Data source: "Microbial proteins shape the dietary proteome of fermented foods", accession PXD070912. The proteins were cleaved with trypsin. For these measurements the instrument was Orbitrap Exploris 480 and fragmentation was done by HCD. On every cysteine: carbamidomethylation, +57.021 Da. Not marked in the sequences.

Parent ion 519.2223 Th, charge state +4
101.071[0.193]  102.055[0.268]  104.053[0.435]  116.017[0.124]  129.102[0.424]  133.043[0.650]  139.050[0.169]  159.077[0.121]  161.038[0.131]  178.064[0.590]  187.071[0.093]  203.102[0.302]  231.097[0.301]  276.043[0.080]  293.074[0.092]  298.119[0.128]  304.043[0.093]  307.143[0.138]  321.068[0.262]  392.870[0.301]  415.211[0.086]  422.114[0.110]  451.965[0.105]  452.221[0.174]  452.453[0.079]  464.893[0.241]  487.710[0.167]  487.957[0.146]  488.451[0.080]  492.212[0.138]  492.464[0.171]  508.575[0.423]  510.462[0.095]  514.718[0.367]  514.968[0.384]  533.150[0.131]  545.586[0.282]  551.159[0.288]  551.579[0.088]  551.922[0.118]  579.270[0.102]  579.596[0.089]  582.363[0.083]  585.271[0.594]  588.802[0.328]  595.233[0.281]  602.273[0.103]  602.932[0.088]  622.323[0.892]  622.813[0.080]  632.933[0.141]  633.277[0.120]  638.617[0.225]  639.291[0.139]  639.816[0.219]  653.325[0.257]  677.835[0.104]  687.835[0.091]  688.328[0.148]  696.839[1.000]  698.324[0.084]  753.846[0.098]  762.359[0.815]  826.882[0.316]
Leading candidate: CCTEMSELRSPKCQCK
Conf.: 0.99
Calculated mass: 2072.8570 Da | Mass error: +1.5 ppm | Intensity explained: 64% | Precursor neutral mass: 2072.860 Da | Order not shown by the fragments: L8-K12, C13-Q14, C15-K16
Ions assigned:
y(11)++ 696.839
y(12)++ 762.359
a(1) 133.043
y(14)+++ 585.271
immonium M 104.053
y(1)-H2O 129.102
y(12)+++ 508.575
prec-NH3++++ 514.968
prec-H2O++++ 514.718
y(9)++ 588.802
y(13)++ 826.882
int(TE-CO) 203.102
int(TE) 231.097
y(9)+++ 392.870
b(4) 551.159
y(4) 595.233
immonium E 102.055
b(2) 321.068
y(10)++ 653.325
y(11)+++ 464.893
y(15)+++ 638.617
immonium Q 101.071
y(11)-NH3++ 688.328
y(2) 307.143
b(4)-H2O 533.150
y(4)++ 298.119
b(3) 422.114
y(12)-NH3++ 753.846
a(2) 293.074
y(11)-H2O++ 687.835